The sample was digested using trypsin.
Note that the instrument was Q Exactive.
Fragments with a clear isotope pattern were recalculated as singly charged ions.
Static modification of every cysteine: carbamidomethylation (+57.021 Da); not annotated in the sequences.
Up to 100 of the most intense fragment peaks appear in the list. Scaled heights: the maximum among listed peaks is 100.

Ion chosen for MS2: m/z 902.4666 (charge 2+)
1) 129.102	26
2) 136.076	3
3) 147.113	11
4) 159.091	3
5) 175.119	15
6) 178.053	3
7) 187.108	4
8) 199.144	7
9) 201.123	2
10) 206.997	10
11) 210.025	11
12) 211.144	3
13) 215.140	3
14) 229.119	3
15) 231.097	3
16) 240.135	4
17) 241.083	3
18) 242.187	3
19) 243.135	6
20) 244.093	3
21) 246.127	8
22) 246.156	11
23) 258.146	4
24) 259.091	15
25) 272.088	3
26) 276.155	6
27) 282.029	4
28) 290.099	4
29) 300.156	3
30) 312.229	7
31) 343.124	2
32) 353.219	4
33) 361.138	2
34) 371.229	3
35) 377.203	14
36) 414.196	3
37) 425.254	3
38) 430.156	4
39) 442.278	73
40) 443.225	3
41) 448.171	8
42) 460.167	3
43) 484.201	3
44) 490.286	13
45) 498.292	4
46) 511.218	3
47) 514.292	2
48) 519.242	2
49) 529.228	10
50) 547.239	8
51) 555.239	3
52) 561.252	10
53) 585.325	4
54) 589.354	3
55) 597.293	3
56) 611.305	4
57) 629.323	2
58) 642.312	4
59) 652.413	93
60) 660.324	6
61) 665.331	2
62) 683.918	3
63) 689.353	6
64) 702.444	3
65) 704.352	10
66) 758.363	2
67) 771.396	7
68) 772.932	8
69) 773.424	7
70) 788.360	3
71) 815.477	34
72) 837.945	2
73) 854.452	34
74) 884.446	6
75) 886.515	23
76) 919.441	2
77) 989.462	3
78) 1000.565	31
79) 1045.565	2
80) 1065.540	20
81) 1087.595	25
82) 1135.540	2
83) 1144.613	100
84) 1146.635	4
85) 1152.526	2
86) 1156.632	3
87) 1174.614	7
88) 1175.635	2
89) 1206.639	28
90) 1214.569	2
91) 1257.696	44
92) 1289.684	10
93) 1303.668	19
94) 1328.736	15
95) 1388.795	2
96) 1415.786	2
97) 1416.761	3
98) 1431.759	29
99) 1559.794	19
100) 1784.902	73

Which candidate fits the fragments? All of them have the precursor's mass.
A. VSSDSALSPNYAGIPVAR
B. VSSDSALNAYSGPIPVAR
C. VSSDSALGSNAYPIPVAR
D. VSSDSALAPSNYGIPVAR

Result: C, VSSDSALGSNAYPIPVAR. Matched b and y ion counts: 10 for A, 12 for B, 17 for C and 10 for D.

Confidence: 0.99
Peak assignments: 136.076 (Imm-Y); 175.119 (y1+); 187.108 (b2+); 211.144 (int(PI)); 240.135 (int(LGS-H2O)); 246.156 (y2+); 258.146 (int(LGS)); 272.088 (int(SSD-H2O)); 290.099 (int(SSD)); 361.138 (int(SDSA)); 425.254 (y4-NH3+); 442.278 (y4+); 519.242 (a6+); 529.228 (b6-H2O+); 547.239 (b6+); 642.312 (b7-H2O+); 652.413 (y6+); 660.324 (b7+); 815.477 (y7+); 886.515 (y8+); 989.462 (b11+); 1000.565 (y9+); 1087.595 (y10+); 1144.613 (y11+); 1152.526 (b12+); 1257.696 (y12+); 1328.736 (y13+); 1415.786 (y14+)